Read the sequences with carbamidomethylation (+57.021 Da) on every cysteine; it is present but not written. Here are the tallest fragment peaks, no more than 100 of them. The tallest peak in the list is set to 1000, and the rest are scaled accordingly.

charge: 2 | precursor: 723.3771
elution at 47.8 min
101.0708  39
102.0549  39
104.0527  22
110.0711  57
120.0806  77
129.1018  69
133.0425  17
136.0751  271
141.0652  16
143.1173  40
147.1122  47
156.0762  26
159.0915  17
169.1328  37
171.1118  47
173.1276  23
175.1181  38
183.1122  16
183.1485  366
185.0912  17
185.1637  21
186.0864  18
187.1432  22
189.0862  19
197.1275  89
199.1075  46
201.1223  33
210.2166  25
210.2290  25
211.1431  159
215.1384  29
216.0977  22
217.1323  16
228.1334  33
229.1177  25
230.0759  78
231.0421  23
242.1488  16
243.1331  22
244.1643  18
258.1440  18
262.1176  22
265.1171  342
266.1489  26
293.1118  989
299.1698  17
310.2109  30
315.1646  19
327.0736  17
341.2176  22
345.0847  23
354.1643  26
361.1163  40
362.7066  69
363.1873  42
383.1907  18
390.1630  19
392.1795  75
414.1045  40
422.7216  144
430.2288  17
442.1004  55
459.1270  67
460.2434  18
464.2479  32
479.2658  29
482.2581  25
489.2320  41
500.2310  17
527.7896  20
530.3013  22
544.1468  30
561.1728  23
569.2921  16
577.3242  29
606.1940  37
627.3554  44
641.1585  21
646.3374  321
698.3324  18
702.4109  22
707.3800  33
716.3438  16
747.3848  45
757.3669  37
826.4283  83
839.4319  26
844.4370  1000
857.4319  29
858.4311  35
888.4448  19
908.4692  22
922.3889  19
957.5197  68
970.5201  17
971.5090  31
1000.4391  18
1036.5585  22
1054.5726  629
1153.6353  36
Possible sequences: {"YEVPIPTPSVSEK": 0.99}
Calculated mass: 1444.7450 Da; Precursor mass error: -3.7 ppm; Explained intensity: 74%; Bonds covered: 8 of 12; Source protein: Lysosomal alpha-glucosidase-like (LOC116308764, A0A6P8J4W8); Position in protein: 149-161; Measured neutral mass: 1444.740 Da
Annotation: {"y8": 844.4370, "b2": 293.1118, "y10": 1054.5726, "int. PI-CO": 183.1485, "a2": 265.1171, "y6": 646.3374, "immonium Y": 136.0751, "int. PI": 211.1431, "y8++": 422.7216, "int. VP": 197.1275, "y8-H2O": 826.4283, "b3": 392.1795, "y1-H2O": 129.1018, "y9": 957.5197, "int. PT-CO": 171.1118, "y1": 147.1122, "int. PT": 199.1075, "y7": 747.3848, "y3": 363.1873, "b4": 489.2320, "immonium E": 102.0549, "int. VP-CO": 169.1328, "y11": 1153.6353, "int. EV-CO": 201.1223, "int. VPI": 310.2109, "y11++": 577.3242, "y9++": 479.2658, "int. PTPSV": 482.2581, "int. EV": 229.1177, "y10-H2O": 1036.5585, "y10++": 527.7896, "int. PTPS": 383.1907, "y2-H2O": 258.1440, "int. PS": 185.0912, "int. PSVSE": 500.2310, "int. PTPSVS": 569.2921}

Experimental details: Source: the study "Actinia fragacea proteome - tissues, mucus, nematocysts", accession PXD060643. The biological material was derived from Actinia fragacea. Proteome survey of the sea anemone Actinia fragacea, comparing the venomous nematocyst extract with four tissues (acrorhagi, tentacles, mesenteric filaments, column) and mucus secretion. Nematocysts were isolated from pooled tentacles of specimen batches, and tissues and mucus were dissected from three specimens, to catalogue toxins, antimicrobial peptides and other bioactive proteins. Experimental condition: extract: SDT buffer protein extract, trypsin digest. For digestion, trypsin was used. Source instrument: Q Exactive HF.